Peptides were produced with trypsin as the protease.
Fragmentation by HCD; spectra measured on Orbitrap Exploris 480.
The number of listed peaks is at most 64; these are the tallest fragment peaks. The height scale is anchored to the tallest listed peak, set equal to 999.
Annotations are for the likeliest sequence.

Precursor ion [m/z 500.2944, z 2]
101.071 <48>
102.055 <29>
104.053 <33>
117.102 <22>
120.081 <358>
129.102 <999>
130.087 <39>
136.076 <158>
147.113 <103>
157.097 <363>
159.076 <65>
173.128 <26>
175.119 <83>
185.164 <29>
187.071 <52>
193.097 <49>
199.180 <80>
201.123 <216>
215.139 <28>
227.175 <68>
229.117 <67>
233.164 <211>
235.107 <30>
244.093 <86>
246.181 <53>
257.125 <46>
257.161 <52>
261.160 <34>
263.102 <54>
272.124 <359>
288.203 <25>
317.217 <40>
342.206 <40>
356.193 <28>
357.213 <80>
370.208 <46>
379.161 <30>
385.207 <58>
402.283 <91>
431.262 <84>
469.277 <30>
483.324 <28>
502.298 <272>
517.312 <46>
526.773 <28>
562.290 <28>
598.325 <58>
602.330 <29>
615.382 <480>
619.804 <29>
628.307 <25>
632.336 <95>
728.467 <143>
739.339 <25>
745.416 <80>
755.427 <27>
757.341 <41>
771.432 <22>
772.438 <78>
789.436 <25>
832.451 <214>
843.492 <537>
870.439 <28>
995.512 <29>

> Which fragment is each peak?
147.11 y1 +K, 246.18 y2 +V, 317.22 y3 +A, 431.26 y4 +N, 502.30 y5 +A, 615.38 y6 +L, 728.47 y7 +I, 843.49 y8 +D, 157.10 b2 +GV, 272.12 b3 +D, 385.21 b4 +I, 130.09 y1-NH3, 129.10 a2, 357.21 a4, 199.18 internal-IL-CO, 201.12 internal-DI-CO, 227.18 internal-IL, 229.12 internal-DI, 257.13 internal-ANA, 356.19 internal-ANAV, 370.21 internal-LANA

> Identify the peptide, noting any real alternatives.
GVDILANAVK (confidence 99%)
Probably mixed in: LFDAGYSLDDVRK, 3+, precursor 500.26. Ions: 261.16 b2, 402.28 y3, 517.31 y4, 632.34 y5, 745.42 y6, 832.45 y7, 995.51 y8